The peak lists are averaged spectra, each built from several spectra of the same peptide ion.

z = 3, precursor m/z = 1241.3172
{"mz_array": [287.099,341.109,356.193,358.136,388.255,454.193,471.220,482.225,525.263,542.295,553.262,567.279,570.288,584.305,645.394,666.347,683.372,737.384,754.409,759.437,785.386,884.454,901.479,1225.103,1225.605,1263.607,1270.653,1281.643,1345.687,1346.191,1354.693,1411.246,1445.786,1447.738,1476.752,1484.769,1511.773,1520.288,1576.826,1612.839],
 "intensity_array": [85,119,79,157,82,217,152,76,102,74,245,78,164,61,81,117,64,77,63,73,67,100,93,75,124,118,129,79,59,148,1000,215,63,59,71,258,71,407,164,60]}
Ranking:
- LVDNGAIAFIPAPFLHAVRDELVC[Carbamidomethyl]SQENGTVQIK (prob. 90%)
Formula: C166H265N45O50S
Backbone bonds with an ion: 10 of 33
From protein: Exoribonuclease 2 (rnb, P30850)
Fragment annotation: 1354.693 (y24++), 1520.288 (y27++), 1484.769 (y26++), 553.262 (b6-NH3), 1411.246 (y25++), 1576.826 (y28++), 570.288 (b6), 358.136 (internal DNGA), 1346.191 (y24-NH3++), 1270.653 (y22++), 1263.607 (y11), 666.347 (b7-NH3), 884.454 (b9-NH3), 901.479 (b9), 287.099 (internal DNG), 388.255 (y3), 645.394 (y6), 356.193 (internal NGAI), 737.384 (b8-NH3), 482.225 (b5-NH3), 542.295 (a6), 759.437 (y7), 1511.773 (y27-NH3++), 683.372 (b7), 754.409 (b8)

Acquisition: Sample origin: Escherichia coli. Fragmentation = HCD.